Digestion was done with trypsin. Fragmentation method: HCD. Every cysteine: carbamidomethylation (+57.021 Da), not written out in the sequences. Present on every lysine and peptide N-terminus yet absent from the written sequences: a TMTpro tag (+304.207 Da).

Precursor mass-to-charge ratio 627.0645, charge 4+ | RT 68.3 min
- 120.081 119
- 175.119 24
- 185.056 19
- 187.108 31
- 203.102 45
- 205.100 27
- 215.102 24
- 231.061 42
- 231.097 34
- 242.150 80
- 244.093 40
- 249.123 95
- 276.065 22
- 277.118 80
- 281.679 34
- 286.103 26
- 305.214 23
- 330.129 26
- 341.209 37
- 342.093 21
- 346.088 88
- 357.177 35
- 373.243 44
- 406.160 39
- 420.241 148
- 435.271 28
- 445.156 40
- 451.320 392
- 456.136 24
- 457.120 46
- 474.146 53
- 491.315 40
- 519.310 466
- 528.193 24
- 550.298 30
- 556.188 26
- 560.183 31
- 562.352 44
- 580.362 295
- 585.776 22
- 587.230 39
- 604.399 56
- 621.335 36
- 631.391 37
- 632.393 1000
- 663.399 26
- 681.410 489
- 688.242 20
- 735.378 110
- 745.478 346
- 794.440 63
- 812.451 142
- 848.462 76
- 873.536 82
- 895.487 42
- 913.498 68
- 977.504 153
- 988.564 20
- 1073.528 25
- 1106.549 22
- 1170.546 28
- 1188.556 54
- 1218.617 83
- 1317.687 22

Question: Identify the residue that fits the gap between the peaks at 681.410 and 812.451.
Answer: The interval measures 131.041 and matches methionine (M), residue mass 131.040.

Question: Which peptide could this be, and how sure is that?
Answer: DVILQDDDVDCTMTEK (99%)

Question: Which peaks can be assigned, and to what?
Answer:
mz,ion
187.108,DV-CO internal
203.102,TE-CO internal
215.102,DV internal
231.061,DD internal
231.097,TE internal
242.150,LQ internal
244.093,QD internal
276.065,DC internal
281.679,y2-H2O++
305.214,tag ion
330.129,DDV internal
341.209,y3++
346.088,DDD internal
357.177,LQD internal
420.241,b1
445.156,DDDV internal
451.320,y1
474.146,QDDD internal
491.315,a2
519.310,b2
562.352,y2-H2O
580.362,y2
585.776,y7-H2O++
604.399,a3
632.393,b3
663.399,y3-H2O
681.410,y3
745.478,b4
794.440,y4-H2O
812.451,y4
873.536,b5
895.487,y5-H2O
913.498,y5
988.564,b6
1073.528,y6
1170.546,y7-H2O
1188.556,y7
1218.617,b8
1317.687,b9

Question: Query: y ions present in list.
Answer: y1, y2, y3, y4, y5, y6 and y7.

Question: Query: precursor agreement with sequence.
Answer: Against the calculated m/z of 627.0641, the error is +0.7 ppm.

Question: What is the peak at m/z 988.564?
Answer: The ion observed at m/z 988.564 is b6. It represents the first 6 residues (DVILQD), charge 1+.

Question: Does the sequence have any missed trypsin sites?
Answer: Zero missed sites.